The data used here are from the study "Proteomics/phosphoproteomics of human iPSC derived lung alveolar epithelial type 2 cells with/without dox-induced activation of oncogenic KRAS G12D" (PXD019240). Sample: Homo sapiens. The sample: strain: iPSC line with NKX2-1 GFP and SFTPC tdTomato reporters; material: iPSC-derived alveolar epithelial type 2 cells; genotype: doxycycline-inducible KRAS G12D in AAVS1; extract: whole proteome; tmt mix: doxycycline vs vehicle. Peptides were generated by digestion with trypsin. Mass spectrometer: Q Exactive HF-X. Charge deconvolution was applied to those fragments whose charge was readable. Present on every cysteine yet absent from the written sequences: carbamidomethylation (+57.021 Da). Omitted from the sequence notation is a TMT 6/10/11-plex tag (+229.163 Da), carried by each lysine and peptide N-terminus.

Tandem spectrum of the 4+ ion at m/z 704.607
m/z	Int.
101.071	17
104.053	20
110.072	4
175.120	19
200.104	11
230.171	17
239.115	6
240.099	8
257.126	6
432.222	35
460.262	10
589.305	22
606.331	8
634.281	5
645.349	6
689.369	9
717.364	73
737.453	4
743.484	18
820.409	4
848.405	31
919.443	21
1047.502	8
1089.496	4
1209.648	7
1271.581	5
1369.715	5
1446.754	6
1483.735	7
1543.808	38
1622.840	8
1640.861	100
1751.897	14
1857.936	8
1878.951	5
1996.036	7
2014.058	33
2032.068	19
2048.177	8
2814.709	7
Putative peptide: TEEQMAQQPPKGQAQASN[+0.9840]GAER [0.99]
Mods: deamidation on N18
Matched intensity: 75%
Bond coverage: 13 of 21
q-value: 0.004
Protein: GRAM domain-containing protein 4 (GRAMD4, Q6IC98)
Residues: 136-157
Species: Homo sapiens
Order not shown by the fragments: T1-E2, G12-A16, S17-N18, G19-E21
Ion assignments: y1 (175.120), y4 (432.222), y6 (634.281), y11 (1089.496), y12 (1446.754), y13 (1543.808), y14 (1640.861), b2 (460.262), b3 (589.305), b4 (717.364), b5 (848.405), b6 (919.443), b7 (1047.502), y14-H2O (1622.840), y15-NH3 (1751.897), a4 (689.369), a5 (820.409), int. AQ (200.104), int. QQ (257.126), int. PPKGQ (737.453), imm. Q (101.071), imm. M (104.053), whole tag (230.171)